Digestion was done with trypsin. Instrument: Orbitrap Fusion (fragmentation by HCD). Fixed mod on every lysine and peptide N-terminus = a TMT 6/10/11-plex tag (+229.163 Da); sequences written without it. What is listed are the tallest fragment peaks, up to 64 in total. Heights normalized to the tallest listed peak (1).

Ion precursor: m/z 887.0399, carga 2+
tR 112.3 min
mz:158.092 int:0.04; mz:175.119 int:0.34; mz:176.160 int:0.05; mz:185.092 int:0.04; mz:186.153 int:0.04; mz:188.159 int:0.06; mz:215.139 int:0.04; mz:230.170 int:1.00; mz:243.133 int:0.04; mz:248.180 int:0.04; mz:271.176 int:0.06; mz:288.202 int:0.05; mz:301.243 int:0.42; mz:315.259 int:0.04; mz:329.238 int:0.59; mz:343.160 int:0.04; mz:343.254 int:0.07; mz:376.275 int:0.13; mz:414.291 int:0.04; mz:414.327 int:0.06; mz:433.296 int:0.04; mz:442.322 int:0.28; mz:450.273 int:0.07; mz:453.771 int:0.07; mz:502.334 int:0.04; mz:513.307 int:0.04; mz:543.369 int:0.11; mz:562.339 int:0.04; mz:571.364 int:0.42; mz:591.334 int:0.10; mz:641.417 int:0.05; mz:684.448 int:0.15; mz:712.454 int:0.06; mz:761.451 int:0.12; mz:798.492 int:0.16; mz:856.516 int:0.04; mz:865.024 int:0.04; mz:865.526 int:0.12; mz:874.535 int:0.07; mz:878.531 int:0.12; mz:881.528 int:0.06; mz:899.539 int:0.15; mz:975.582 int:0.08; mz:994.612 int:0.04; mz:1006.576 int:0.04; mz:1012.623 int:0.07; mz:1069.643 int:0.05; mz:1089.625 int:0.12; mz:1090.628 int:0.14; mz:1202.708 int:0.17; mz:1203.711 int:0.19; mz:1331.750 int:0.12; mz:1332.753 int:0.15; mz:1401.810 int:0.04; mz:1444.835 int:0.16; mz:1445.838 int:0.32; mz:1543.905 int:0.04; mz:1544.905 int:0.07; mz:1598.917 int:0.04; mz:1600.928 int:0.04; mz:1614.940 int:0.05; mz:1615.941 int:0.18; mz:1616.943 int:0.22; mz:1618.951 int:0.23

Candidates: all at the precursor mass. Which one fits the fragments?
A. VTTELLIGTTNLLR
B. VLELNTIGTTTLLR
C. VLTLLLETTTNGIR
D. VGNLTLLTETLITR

B, VLELNTIGTTTLLR. Matched b and y ions: 4 for A, 18 for B, 7 for C and 4 for D.

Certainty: secure, 99%
Peaks accounted for: 175.12 is y1, 288.20 is y2, 502.33 is y4, 761.45 is y7, 874.54 is y8, 975.58 is y9, 1089.63 is y10, 1202.71 is y11, 1331.75 is y12, 1444.84 is y13, 329.24 is b1, 442.32 is b2, 571.36 is b3, 684.45 is b4, 798.49 is b5, 899.54 is b6, 1012.62 is b7, 1069.64 is b8, 158.09 is y1-NH3, 271.18 is y2-NH3, 856.52 is y8-H2O, 881.53 is b6-H2O, 994.61 is b7-H2O, 301.24 is a1, 414.33 is a2, 543.37 is a3, 878.53 is prec-NH3++, 215.14 is internal TI, 243.13 is internal LE, 230.17 is intact tag, 1090.63 is y10 isotope, 1203.71 is y11 isotope, 1332.75 is y12 isotope